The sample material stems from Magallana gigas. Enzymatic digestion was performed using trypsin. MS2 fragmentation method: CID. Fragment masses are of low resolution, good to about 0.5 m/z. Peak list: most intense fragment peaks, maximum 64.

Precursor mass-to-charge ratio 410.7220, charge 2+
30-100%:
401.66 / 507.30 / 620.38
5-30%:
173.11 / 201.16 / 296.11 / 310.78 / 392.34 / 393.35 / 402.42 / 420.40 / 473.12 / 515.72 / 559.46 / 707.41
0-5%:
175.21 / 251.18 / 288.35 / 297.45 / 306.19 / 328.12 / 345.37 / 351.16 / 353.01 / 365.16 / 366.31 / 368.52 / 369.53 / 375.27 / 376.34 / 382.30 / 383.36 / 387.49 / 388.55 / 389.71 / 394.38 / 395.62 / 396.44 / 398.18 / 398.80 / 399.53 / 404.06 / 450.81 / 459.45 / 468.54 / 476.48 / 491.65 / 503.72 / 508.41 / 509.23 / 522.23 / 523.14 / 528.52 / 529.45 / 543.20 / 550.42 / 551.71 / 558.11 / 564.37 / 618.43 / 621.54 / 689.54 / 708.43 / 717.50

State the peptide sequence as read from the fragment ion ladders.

Precursor (2+) at m/z 410.7220: neutral mass 819.429 Da.

y ladder, starting at 19.018 for water plus a proton, read from the C-terminus:
y1 175.21: +156.19 = R
y2 306.19: +130.98 = M
y3 420.40: +114.21 = N
y4 507.30: +86.90 = S
y5 620.38: +113.08 = L/I
y6 707.41: +87.03 = S
Difference between MH+ and the last y ion: 113.03 = L/I

The match is ISLSNMR (calculated mass 819.427 Da). Telling L from I takes more than these masses.

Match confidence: high
Fragment matches: y1 at 175.21 | y2 at 306.19 | y3 at 420.40 | y4 at 507.30 | y5 at 620.38 | y5^2 at 310.78 | y6 at 707.41 | b2 at 201.16 | b4-H2O at 383.36 | a2 at 173.11 | a6 at 618.43 | precursor-H2O^2 at 401.66 | y4 13C at 508.41 | y5 13C at 621.54 | y6 13C at 708.43